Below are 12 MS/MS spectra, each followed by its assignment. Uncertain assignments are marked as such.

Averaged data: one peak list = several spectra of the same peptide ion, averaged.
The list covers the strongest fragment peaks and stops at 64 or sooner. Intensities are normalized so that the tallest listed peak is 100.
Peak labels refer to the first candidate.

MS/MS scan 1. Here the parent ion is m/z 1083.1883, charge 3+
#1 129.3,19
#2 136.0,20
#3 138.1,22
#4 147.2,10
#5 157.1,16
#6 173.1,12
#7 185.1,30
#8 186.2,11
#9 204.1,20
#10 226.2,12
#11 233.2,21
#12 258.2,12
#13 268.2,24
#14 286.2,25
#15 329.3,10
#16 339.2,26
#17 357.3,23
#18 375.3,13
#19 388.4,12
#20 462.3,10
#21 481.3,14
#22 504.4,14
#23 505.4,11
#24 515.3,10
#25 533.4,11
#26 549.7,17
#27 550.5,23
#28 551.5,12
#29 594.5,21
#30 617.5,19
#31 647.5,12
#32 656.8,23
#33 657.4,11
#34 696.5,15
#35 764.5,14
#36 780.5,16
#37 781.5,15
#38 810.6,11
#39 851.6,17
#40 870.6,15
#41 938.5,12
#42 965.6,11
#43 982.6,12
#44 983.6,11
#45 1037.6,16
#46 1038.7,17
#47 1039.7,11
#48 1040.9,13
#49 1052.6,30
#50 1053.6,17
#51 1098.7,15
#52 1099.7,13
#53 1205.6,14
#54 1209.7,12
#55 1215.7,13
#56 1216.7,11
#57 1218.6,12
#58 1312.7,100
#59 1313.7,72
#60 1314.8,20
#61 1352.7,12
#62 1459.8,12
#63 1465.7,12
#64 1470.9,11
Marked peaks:
| m/z | ion |
|---|---|
| 147.2 | y1 +K |
| 375.3 | y3 +VE |
| 504.4 | y4 +E |
| 617.5 | y5 +L |
| 780.5 | y6 +Y |
| 965.6 | y8 +NA |
| 1052.6 | y9 +S |
| 1215.7 | y10 +Y |
| 1218.6 | y20^2 |
| 185.1 | b2 +LA |
| 286.2 | b3 +T |
| 357.3 | b4 +A |
| 1459.8 | b13 |
| 1098.7 | b19^2 |
| 1209.7 | y20-18^2 |
| 268.2 | b3-18 |
| 339.2 | b4-18 |
| 157.1 | a2 |
| 329.3 | a4 |
| 258.2 | a3 or y2-18 |
| 851.6 | y7 or y14^2 |
| 1312.7 | y11 or b12 |
| 1053.6 | y9 13C |
| 1216.7 | y10 13C |
Top hit: LATAINDLM[+15.9949]Q[+0.9840]SHFSEFLPYSNAYLEVEK (prob. 0.45); alternatively LATAINDLM[+15.9949]QSHFSEFLPYSN[+0.9840]AYLEVEK (prob. 0.25); alternatively LATAIN[+0.9840]DLM[+15.9949]QSHFSEFLPYSNAYLEVEK (prob. 0.25)

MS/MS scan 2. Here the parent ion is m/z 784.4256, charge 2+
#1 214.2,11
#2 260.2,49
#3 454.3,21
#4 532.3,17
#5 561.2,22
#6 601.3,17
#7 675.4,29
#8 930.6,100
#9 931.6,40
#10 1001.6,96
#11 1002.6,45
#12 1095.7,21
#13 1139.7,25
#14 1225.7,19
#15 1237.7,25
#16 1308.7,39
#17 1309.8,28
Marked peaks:
| m/z | ion |
|---|---|
| 260.2 | y2 +LK |
| 675.4 | y7 |
| 930.6 | y10 +GVV |
| 1001.6 | y11 +A |
| 1225.7 | y13 +SH |
| 1095.7 | b12 |
| 1237.7 | b14 +AA |
| 1308.7 | b15 +A |
| 214.2 | a3 |
| 931.6 | y10 13C |
| 1002.6 | y11 13C |
Top hit: LAGTSHAGVVSDAAALK (prob. 0.90)

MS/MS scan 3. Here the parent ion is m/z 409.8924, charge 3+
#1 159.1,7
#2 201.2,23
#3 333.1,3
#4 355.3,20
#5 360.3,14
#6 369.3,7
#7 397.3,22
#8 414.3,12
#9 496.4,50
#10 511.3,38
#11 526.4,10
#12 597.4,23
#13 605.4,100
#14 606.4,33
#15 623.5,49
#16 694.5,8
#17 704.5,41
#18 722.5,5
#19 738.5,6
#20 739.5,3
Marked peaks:
| m/z | ion |
|---|---|
| 605.4 | y5 |
| 704.5 | y6 +V |
| 623.5 | b6 |
| 722.5 | b7 +V |
| 360.3 | y3-17 |
| 606.4 | y5 13C |
Top hit: RAPAQVVEAMR (prob. 0.90)

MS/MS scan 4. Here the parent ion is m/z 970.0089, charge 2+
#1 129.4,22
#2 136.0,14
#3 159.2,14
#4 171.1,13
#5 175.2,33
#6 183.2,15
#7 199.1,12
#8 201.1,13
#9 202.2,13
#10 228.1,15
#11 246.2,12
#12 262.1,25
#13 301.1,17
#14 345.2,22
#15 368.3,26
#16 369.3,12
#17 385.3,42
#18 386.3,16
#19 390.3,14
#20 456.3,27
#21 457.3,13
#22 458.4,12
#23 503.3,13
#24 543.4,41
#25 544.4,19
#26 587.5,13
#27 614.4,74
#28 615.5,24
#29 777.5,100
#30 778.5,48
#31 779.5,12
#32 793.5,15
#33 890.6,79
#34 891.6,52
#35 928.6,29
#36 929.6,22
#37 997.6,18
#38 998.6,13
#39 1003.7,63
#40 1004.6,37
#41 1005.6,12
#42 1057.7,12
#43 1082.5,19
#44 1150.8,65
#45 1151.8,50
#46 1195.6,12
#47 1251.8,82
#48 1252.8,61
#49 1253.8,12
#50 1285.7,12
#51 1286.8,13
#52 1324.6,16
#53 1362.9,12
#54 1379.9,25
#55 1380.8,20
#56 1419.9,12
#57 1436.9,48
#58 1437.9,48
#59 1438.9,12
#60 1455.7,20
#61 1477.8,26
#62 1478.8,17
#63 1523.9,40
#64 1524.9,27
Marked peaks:
| m/z | ion |
|---|---|
| 175.2 | y1 +R |
| 385.3 | y3 +PI |
| 456.3 | y4 +A |
| 543.4 | y5 +S |
| 614.4 | y6 +A |
| 777.5 | y7 +Y |
| 890.6 | y8 +L |
| 1003.7 | y9 +L |
| 1150.8 | y10 +F |
| 1251.8 | y11 +T |
| 1379.9 | y12 +Q |
| 1436.9 | y13 +G |
| 1523.9 | y14 +S |
| 171.1 | b2 +LG |
| 503.3 | b5 +MNS |
| 368.3 | y3-17 |
| 1362.9 | y12-17 |
| 1419.9 | y13-17 |
| 136.0 | Imm-Y |
| 386.3 | y3 13C |
| 544.4 | y5 13C |
| 615.5 | y6 13C |
| 778.5 | y7 13C |
| 891.6 | y8 13C |
| 1004.6 | y9 13C |
| 1151.8 | y10 13C |
| 1252.8 | y11 13C |
| 1380.8 | y12 13C |
| 1437.9 | y13 13C |
| 1524.9 | y14 13C |
Top hit: LGMNSGQTFLLYASAPIR (prob. 0.99)

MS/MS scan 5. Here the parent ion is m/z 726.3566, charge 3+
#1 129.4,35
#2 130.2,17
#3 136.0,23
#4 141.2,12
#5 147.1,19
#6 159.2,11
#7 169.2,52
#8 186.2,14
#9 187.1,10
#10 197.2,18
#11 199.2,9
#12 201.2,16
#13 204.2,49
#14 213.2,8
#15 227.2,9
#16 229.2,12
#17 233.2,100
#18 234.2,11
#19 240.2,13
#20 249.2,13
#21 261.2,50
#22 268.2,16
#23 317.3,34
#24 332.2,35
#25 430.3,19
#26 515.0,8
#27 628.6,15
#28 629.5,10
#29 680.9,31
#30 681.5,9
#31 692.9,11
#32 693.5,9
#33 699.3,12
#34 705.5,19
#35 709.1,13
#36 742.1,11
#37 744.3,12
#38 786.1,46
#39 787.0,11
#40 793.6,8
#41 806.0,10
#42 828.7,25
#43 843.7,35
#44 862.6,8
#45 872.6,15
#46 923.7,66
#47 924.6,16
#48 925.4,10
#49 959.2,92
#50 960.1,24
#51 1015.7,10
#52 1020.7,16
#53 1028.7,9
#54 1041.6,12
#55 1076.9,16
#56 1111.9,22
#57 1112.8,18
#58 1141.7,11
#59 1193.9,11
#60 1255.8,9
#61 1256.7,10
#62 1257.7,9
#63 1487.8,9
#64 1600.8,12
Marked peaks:
| m/z | ion |
|---|---|
| 147.1 | y1 +K |
| 204.2 | y2 +G |
| 317.3 | y3 +L |
| 430.3 | y4 +I |
| 872.6 | y8 |
| 1028.7 | y9 +R |
| 515.0 | y9^2 |
| 1141.7 | y10 +I |
| 1255.8 | y11 +N |
| 628.6 | y11^2 |
| 786.1 | y13^2 +WE |
| 843.7 | y14^2 +D |
| 923.7 | y15^2 +C[+57.0215] |
| 959.2 | y16^2 +A |
| 1015.7 | y17^2 +L |
| 261.2 | b2 +M[+15.9949]L |
| 332.2 | b3 +A |
| 186.2 | y2-18 |
| 233.2 | a2 |
| 692.9 | y12^2 or b11-18^2 |
| 159.2 | Imm-W |
Top hit: M[+15.9949]LAC[+57.0215]DWENIRPDMVILGK (prob. 0.99)

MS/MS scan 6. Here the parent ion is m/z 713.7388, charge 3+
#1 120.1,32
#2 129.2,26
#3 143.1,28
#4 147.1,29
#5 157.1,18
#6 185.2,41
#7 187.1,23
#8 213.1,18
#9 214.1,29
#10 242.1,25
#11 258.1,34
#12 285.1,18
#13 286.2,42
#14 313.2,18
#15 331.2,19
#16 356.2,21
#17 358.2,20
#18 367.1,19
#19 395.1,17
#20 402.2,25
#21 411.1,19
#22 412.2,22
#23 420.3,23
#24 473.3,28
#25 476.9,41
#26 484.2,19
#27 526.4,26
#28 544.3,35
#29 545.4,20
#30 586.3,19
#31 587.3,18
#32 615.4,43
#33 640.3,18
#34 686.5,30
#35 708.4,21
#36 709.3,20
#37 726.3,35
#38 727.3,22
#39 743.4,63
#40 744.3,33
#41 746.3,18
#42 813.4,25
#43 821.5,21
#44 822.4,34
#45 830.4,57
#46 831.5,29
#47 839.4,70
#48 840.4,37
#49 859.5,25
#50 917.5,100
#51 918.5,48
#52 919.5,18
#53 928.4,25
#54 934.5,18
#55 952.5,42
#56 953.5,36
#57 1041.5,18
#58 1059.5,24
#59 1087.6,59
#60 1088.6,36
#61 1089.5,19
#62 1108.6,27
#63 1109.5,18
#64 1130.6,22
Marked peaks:
| m/z | ion |
|---|---|
| 147.1 | y1 +K |
| 331.2 | y3 +AI |
| 402.2 | y4 +A |
| 473.3 | y5 +A |
| 544.3 | y6 +A |
| 615.4 | y7 +A |
| 686.5 | y8 +A |
| 743.4 | y9 +G |
| 830.4 | y10 +S |
| 917.5 | y11 +S |
| 1087.6 | y13 +GI |
| 242.1 | b2 +QL |
| 313.2 | b3 +A |
| 412.2 | b4 +V |
| 813.4 | y10-17 |
| 822.4 | b8-18 |
| 214.1 | a2 |
| 285.1 | a3 |
| 726.3 | y9-17 or y17-18^2 |
| 744.3 | y9 13C |
| 831.5 | y10 13C |
| 918.5 | y11 13C |
| 1088.6 | y13 13C |
Top hit: QLAVQ[+0.9840]EGLLVGISSGAAAAAAIK (prob. 0.95)

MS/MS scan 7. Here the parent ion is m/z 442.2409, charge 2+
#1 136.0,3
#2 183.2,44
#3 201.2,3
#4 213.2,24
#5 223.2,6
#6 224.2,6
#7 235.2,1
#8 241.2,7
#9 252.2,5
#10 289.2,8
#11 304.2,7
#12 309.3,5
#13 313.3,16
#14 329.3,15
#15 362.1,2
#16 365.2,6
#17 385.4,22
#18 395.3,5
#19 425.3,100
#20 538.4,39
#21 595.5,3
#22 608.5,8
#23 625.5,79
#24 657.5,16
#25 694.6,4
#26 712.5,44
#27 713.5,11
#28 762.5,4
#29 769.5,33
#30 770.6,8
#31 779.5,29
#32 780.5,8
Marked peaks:
| m/z | ion |
|---|---|
| 425.3 | y3 +HLR |
| 538.4 | y4 +L |
| 625.5 | y5 +S |
| 313.3 | y5^2 |
| 712.5 | y6 +S |
| 769.5 | y7 +G |
| 385.4 | y7^2 |
| 608.5 | y5-17 |
| 304.2 | y5-18^2 |
| 694.6 | y6-18 |
| 241.2 | b3-18 |
| 329.3 | b4-17 |
| 713.5 | y6 13C |
| 770.6 | y7 13C |
Top hit: NGSSLHLR (prob. 0.99)

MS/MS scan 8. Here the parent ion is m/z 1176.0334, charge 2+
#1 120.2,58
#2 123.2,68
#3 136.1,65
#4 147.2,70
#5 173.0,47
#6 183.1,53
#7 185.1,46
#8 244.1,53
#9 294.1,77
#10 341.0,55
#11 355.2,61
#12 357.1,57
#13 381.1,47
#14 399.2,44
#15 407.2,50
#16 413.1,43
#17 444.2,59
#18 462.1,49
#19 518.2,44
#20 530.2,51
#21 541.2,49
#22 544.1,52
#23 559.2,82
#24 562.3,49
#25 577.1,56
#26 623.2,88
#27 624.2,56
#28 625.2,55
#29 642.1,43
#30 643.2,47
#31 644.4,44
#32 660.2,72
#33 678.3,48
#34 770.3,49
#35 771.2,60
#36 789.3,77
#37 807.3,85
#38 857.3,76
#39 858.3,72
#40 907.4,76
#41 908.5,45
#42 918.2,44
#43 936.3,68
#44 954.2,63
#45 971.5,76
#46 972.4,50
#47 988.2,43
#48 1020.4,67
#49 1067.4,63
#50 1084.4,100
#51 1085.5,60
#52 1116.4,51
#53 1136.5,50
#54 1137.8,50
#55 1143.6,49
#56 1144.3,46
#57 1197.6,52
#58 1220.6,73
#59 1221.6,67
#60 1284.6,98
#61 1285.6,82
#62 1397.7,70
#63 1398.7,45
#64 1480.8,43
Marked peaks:
| m/z | ion |
|---|---|
| 147.2 | y1 +K |
| 294.1 | y2 +M[+15.9949] |
| 407.2 | y3 +L |
| 623.2 | y5 +SE |
| 770.3 | y6 +F |
| 857.3 | y7 +S |
| 971.5 | y8 +N |
| 1084.4 | y9 +L |
| 1197.6 | y10 +L |
| 1284.6 | y11 +S |
| 1397.7 | y12 +L |
| 173.0 | b2 +N[+0.9840]G |
| 462.1 | b5 +SDS |
| 577.1 | b6 +D |
| 678.3 | b7 +T |
| 807.3 | b8 +E |
| 954.2 | b9 +F |
| 1067.4 | b10 +L |
| 357.1 | b4-18 |
| 444.2 | b5-18 |
| 559.2 | b6-18 |
| 660.2 | b7-18 |
| 789.3 | b8-18 |
| 936.3 | b9-18 |
| 120.2 | Imm-F |
| 972.4 | y8 13C |
| 1085.5 | y9 13C |
| 1285.6 | y11 13C |
| 1398.7 | y12 13C |
Top hit: N[+0.9840]GSDSDTEFLSLLNSFSELM[+15.9949]K (prob. 0.99)

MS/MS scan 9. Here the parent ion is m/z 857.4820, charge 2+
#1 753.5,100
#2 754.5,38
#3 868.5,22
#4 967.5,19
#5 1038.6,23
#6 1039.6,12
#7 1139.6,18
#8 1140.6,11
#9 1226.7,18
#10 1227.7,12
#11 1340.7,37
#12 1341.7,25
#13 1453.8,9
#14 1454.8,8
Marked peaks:
| m/z | ion |
|---|---|
| 753.5 | y7 |
| 868.5 | y8 +D |
| 967.5 | y9 +V |
| 1038.6 | y10 +A |
| 1139.6 | y11 +T |
| 1226.7 | y12 +S |
| 1340.7 | y13 +N |
| 1453.8 | y14 +I |
| 754.5 | y7 13C |
| 1039.6 | y10 13C |
| 1140.6 | y11 13C |
| 1227.7 | y12 13C |
| 1341.7 | y13 13C |
| 1454.8 | y14 13C |
Top hit: M[+15.9949]LINSTAVDPLVLGVR (prob. 0.99)

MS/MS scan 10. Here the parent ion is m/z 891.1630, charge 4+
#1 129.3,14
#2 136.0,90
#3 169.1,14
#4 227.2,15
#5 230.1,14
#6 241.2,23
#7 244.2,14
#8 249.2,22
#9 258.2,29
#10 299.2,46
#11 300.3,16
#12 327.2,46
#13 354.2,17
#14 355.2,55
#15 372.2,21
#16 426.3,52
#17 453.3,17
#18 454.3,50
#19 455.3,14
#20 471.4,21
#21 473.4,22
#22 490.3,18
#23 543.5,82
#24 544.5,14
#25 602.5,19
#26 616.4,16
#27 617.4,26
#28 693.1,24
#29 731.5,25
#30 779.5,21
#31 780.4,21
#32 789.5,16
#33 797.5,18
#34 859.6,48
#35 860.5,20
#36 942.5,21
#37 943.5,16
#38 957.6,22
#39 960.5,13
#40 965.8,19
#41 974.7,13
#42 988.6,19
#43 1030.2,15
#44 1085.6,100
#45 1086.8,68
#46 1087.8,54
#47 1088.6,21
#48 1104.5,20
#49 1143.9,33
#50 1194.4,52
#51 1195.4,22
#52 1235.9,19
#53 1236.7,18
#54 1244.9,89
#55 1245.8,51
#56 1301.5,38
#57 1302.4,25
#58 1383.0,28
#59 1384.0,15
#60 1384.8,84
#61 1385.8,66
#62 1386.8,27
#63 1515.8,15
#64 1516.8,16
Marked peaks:
| m/z | ion |
|---|---|
| 473.4 | y4 |
| 602.5 | y5 +E |
| 731.5 | y6 +E |
| 859.6 | y8 +GA |
| 988.6 | y9 +E |
| 1085.6 | y10 +P |
| 543.5 | y10^2 |
| 1384.8 | y13 +PAM |
| 693.1 | y13^2 |
| 1515.8 | y14 +M |
| 1143.9 | y20^2 |
| 1194.4 | y21^2 +T |
| 1244.9 | y22^2 +T |
| 1301.5 | y23^2 +I |
| 1383.0 | y24^2 +Y |
| 258.2 | b2 +QE |
| 372.2 | b3 +N |
| 471.4 | b4 +V |
| 797.5 | b6 +YY |
| 960.5 | b7 +Y |
| 241.2 | b2-17 |
| 354.2 | b3-18 |
| 355.2 | b3-17 |
| 453.3 | b4-18 |
| 454.3 | b4-17 |
| 616.4 | b5-18 |
| 617.4 | b5-17 |
| 779.5 | b6-18 |
| 942.5 | b7-18 |
| 230.1 | a2 |
| 136.0 | Imm-Y |
| 455.3 | b4-17 13C |
| 860.5 | y8 13C |
| 1086.8 | y10 13C |
| 1385.8 | y13 13C |
| 1516.8 | y14 13C |
Top hit: QENVYYYITTLNEN[+0.9840]YHMPAMPEGAEEGIRK (prob. 0.65); alternatively QENVYYYITTLN[+0.9840]ENYHMPAMPEGAEEGIRK (prob. 0.35)

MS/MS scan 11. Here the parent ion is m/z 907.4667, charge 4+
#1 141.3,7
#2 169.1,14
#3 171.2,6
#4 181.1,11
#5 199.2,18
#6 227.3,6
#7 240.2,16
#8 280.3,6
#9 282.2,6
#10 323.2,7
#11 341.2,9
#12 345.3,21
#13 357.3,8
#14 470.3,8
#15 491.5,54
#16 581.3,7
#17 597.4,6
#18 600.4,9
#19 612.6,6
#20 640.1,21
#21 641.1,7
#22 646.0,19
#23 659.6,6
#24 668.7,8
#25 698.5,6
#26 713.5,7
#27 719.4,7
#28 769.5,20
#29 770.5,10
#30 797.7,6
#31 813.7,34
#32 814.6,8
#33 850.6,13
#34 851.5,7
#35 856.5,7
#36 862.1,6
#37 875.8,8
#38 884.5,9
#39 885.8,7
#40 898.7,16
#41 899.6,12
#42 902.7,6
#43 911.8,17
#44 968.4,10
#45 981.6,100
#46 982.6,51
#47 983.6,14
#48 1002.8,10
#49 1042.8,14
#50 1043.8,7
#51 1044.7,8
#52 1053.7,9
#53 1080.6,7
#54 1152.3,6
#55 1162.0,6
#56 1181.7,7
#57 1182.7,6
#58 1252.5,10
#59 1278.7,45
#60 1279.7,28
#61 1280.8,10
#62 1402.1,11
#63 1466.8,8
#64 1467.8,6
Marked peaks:
| m/z | ion |
|---|---|
| 345.3 | y3 +GLR |
| 597.4 | y5 +HD |
| 698.5 | y6 +T |
| 769.5 | y7 +A |
| 884.5 | y8 +D |
| 981.6 | y9 +P |
| 491.5 | y9^2 |
| 1080.6 | y10 +V |
| 1181.7 | y11 +T |
| 1278.7 | y12 +P |
| 640.1 | y12^2 |
| 1466.8 | y14 +ST |
| 1042.8 | y20^2 |
| 1252.5 | y24^2 |
| 902.7 | y26^3 +TT |
| 1402.1 | y27^2 +P |
| 227.3 | b2 +LL |
| 199.2 | a2 |
| 770.5 | y7 13C |
| 982.6 | y9 13C |
| 1182.7 | y11 13C |
| 1279.7 | y12 13C |
| 1467.8 | y14 13C |
Top hit: LLPAATEEPTTPQGHPPNPVLSTPTVPDATHDGLR (prob. 0.90)

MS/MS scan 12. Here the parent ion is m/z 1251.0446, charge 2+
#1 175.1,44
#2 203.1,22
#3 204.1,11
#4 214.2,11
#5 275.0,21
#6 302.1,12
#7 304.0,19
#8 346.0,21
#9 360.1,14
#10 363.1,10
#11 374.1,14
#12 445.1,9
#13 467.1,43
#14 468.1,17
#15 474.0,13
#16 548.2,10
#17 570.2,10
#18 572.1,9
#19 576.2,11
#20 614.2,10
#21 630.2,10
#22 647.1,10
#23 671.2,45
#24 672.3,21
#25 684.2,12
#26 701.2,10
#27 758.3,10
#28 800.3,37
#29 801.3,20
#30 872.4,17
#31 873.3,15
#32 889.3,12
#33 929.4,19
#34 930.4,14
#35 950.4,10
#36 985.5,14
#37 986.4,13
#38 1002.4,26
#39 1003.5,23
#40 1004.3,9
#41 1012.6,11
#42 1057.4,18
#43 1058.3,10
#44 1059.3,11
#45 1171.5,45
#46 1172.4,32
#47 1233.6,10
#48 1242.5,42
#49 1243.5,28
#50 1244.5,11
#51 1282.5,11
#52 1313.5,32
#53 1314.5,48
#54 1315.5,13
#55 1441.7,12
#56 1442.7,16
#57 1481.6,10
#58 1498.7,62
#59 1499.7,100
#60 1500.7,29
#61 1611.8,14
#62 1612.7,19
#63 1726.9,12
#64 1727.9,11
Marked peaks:
| m/z | ion |
|---|---|
| 175.1 | y1 +R |
| 304.0 | y2 +E |
| 467.1 | y3 +Y |
| 614.2 | y4 +F |
| 671.2 | y5 +G |
| 800.3 | y6 +E |
| 929.4 | y7 +E |
| 1057.4 | y8 +Q |
| 1243.5 | y10 +AN[+0.9840] |
| 1314.5 | y11 +A |
| 1442.7 | y12 +Q |
| 1499.7 | y13 +G |
| 1612.7 | y14 +I |
| 1726.9 | y15 +N |
| 203.1 | b2 +MA |
| 302.1 | b3 +V |
| 576.2 | b5 +NC[+57.0215] |
| 647.1 | b6 +A |
| 889.3 | b8 +QN |
| 1002.4 | b9 +I |
| 1481.6 | y13-18 |
| 630.2 | b6-17 |
| 758.3 | b7-17 |
| 872.4 | b8-17 |
| 985.5 | b9-17 |
| 548.2 | a5 |
| 1242.5 | prec-18^2 |
| 468.1 | y3 13C |
| 672.3 | y5 13C |
| 801.3 | y6 13C |
| 930.4 | y7 13C |
| 1058.3 | y8 13C |
| 1244.5 | y10 13C |
| 1315.5 | y11 13C |
| 1500.7 | y13 13C |
| 1727.9 | y15 13C |
Top hit: MAVNC[+57.0215]AQNIGQAAN[+0.9840]QEEGFYER (prob. 0.40); alternatively MAVNC[+57.0215]AQNIGQ[+0.9840]AANQEEGFYER (prob. 0.40); alternatively MAVNC[+57.0215]AQNIGQAANQ[+0.9840]EEGFYER (prob. 0.10); alternatively MAVNC[+57.0215]AQN[+0.9840]IGQAANQEEGFYER (prob. 0.10)

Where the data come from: The sample comes from Zea mays. Fragmentation used: HCD. Fragment tolerance: 0.5 m/z.